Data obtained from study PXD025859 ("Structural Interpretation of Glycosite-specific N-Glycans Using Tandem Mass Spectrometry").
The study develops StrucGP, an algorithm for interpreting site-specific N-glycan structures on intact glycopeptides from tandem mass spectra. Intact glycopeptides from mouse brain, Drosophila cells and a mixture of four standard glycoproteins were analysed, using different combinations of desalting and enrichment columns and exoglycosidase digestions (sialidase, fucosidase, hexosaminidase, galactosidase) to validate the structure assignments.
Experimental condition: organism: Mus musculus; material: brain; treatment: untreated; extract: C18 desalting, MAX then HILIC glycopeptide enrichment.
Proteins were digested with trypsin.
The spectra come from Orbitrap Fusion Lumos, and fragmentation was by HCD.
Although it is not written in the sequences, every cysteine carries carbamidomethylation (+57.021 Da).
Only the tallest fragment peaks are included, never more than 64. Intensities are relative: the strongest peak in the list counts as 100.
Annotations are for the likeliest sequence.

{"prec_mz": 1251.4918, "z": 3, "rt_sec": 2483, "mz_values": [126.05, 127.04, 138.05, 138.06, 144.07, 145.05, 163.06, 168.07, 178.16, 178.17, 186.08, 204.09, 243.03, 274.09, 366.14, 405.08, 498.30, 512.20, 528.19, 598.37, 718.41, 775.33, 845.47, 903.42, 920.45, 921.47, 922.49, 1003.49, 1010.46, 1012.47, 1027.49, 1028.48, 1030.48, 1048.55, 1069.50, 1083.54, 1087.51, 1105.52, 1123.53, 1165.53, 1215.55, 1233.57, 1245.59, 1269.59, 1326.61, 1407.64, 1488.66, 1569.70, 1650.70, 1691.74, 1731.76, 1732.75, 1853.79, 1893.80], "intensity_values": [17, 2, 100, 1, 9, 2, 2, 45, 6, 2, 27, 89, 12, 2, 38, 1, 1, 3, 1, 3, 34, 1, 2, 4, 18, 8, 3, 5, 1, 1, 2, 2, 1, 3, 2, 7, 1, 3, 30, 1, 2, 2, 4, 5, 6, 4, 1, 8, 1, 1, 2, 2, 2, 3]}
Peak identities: -
Candidates, best first: unassigned